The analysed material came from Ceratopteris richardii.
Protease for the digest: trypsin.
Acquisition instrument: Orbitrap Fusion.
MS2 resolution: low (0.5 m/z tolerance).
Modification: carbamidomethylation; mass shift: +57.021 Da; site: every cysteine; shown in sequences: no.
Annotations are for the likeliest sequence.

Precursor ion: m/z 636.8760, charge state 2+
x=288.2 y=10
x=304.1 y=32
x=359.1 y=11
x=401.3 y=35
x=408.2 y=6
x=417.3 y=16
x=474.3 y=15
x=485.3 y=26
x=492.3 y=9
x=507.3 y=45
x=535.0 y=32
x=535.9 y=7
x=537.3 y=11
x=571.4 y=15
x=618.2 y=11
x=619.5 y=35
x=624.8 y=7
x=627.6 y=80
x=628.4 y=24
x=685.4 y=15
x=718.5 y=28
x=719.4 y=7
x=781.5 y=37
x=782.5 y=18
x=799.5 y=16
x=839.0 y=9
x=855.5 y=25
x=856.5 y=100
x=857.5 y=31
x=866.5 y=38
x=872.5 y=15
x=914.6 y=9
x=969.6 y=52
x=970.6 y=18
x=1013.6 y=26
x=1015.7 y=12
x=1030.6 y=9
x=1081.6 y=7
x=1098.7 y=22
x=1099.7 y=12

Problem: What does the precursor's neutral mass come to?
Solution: The expression (m/z − 1.00728) × 2 evaluates to 1271.737 Da.

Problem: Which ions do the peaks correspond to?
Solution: 288.2 [y(2)+ +LR] | 401.3 [y(3)+ +L] | 571.4 [y(5)+ +GI] | 685.4 [y(6)+ +N] | 799.5 [y(7)+ +N] | 856.5 [y(8)+ +G] | 969.6 [y(9)+ +L] | 485.3 [y(9)++] | 535.0 [y(10)++ +V] | 304.1 [b(3)+ +GFV] | 417.3 [b(4)+ +L] | 474.3 [b(5)+ +G] | 872.5 [b(9)+] | 1098.7 [b(11)+ +LL] | 855.5 [b(9)-NH3+] | 1081.6 [b(11)-NH3+] | 627.6 [p-H2O++] | 857.5 [y(8)+ iso1] | 970.6 [y(9)+ iso1] | 1099.7 [b(11)+ iso1]

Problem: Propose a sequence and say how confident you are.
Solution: GFVLGNNGILLR
Confidence: 0.99